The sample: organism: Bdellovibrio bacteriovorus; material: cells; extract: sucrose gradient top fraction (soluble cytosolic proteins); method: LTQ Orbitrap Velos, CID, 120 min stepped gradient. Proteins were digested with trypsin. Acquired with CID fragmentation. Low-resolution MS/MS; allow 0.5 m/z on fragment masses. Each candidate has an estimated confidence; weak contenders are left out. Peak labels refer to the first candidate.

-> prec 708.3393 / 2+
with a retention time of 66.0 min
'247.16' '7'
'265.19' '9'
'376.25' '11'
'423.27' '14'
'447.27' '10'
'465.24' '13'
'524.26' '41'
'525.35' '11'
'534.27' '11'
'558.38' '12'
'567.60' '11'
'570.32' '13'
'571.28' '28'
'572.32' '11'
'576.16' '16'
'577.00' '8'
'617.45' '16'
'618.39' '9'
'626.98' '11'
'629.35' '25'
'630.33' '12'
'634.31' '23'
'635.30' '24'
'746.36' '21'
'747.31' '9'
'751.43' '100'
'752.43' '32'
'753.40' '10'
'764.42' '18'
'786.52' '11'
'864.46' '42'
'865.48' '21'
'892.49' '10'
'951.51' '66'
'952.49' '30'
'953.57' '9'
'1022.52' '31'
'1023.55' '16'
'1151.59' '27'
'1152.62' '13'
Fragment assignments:
751.43  y6
951.51  y8
864.46  y7
524.26  y4
752.43  y6 isotope
1022.52  y9
952.49  y8 isotope
1151.59  y10
635.30  y5-NH3
634.31  y5-H2O
746.36  b7-H2O
865.48  y7 isotope
764.42  b7
1023.55  y9 isotope
423.27  y3
465.24  b4
1152.62  y10 isotope
534.27  b5-H2O
525.35  y4 isotope
626.98  y11++
376.25  b3-H2O or y6++
892.49  b8
447.27  b4-H2O
265.19  b2
747.31  b7-H2O isotope
247.16  b2-H2O
Proposed sequence: YTEASLVQTM[Oxidation]EK 99%
Mods: oxidation on M10
Intensity explained: 77%
Bonds covered: 9 of 11
Taxon: Bdellovibrio bacteriovorus
Neutral mass: 1414.664 Da